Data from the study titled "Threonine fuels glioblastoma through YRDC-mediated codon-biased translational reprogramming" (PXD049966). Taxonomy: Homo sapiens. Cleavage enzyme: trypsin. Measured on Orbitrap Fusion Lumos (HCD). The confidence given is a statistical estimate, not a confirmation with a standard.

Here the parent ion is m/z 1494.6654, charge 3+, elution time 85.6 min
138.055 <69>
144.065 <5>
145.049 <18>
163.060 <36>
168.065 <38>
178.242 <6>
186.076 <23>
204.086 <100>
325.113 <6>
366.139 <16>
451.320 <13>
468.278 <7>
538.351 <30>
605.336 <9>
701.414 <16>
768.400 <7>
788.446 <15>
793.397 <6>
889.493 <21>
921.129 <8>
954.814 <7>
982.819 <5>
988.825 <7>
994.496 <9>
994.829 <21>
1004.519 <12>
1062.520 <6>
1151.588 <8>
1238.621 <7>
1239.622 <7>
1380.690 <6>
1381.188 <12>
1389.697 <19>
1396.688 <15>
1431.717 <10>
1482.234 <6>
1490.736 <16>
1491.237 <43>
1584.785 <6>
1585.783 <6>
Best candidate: none found